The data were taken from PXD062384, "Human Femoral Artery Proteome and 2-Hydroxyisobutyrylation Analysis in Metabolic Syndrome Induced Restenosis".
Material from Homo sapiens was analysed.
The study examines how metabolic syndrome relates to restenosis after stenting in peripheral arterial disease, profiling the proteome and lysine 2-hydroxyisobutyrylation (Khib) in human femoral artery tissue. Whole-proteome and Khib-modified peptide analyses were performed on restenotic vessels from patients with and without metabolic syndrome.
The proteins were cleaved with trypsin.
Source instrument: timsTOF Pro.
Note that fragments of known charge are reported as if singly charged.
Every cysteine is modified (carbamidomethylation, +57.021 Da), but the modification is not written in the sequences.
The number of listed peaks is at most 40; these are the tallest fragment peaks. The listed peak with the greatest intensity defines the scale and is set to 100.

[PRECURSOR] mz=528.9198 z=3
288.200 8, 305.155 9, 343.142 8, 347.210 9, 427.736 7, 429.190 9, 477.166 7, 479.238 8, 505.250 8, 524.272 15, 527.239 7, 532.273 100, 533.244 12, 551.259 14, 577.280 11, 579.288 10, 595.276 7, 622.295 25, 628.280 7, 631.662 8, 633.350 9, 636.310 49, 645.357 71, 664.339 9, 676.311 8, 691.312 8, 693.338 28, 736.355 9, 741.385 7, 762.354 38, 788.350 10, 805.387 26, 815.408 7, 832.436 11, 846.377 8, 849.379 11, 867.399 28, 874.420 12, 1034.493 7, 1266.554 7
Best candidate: EQHGVAASCLEDLR, probability 0.99
Precursor mass error: +0.9 ppm | Share of listed intensity explained: 55% | Order not shown by the fragments: E1-V5, E11-D12, L13-R14
Ion assignments:
- 288.200: y2+
- 527.239: b10++
- 532.273: y4+
- 533.244: b5-H2O+
- 551.259: b5+
- 622.295: b6+
- 645.357: y5+
- 676.311: b7-NH3+
- 693.338: b7+
- 762.354: b8-H2O+
- 805.387: y6+
- 874.420: y7-H2O+
- 1034.493: y9+